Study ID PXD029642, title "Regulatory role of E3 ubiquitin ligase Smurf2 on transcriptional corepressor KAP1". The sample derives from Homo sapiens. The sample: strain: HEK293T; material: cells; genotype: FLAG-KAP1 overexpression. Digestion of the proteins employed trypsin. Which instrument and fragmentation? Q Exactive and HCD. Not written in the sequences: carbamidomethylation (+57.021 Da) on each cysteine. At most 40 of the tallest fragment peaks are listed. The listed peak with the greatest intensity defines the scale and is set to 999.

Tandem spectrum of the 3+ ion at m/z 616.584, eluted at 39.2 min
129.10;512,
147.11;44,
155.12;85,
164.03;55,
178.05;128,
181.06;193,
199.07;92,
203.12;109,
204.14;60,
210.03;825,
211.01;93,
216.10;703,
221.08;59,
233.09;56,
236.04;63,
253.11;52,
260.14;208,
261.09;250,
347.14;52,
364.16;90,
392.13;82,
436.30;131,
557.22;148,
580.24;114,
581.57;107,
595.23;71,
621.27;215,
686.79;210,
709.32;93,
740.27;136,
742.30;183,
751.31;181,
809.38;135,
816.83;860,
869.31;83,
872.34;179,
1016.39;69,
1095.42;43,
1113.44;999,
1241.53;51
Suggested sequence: SQMEMKPFECSECGK - 99%
PTMs: only the fixed ones
Molecular formula: C74H118N20O27S4
Calculated monoisotopic mass: 1846.7358 Da
Cleavages seen: 12 of 14
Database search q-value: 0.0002
Organism: Homo sapiens
Observed mass: 1846.730 Da
Order not shown by the fragments: S1-Q2, S11-E12
Peak labels:
- 129.10: y1-H2O
- 147.11: y1
- 199.07: b2-NH3
- 204.14: y2
- 216.10: b2
- 233.09: int ME-CO
- 260.14: int MK
- 261.09: int ME
- 347.14: b3
- 364.16: y3
- 392.13: int MEM
- 557.22: y9²⁺
- 580.24: y5
- 621.27: y10²⁺
- 686.79: y11²⁺
- 740.27: y6
- 742.30: y12-H2O²⁺
- 751.31: y12²⁺
- 816.83: y13²⁺
- 869.31: y7
- 872.34: y14-NH3²⁺
- 1016.39: y8
- 1095.42: y9-H2O
- 1113.44: y9
- 1241.53: y10